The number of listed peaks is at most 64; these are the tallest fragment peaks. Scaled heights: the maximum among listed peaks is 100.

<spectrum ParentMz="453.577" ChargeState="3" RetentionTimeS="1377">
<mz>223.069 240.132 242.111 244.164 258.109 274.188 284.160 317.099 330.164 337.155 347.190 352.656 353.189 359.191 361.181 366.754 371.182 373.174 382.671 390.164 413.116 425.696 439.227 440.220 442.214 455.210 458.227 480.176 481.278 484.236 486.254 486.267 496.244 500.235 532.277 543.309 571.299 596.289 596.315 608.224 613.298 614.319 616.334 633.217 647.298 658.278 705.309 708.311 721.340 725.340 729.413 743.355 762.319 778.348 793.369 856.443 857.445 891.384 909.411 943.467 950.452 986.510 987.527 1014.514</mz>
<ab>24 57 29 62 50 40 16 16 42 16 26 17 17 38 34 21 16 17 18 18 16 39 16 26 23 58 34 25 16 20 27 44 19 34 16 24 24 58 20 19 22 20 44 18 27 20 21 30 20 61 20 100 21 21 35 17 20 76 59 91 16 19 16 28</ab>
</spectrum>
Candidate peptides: {"TASLEQIEKDPK": "90%"}
Explained intensity: 12%
Bonds covered: 5 of 11
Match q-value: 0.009
Organism: Caulobacter vibrioides
Interpreted peaks: 242.111 = b3-H2O, 244.164 = y2, 359.191 = y3, 484.236 = b5-H2O, 616.334 = y5, 729.413 = y6, 986.510 = y8

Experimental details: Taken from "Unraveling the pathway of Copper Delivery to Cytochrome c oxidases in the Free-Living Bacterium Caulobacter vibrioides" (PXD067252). The sample originates from Caulobacter vibrioides NA1000. The sample: strain: NA1000; material: whole cells. The digesting enzyme was trypsin. Spectra were acquired on timsTOF Pro.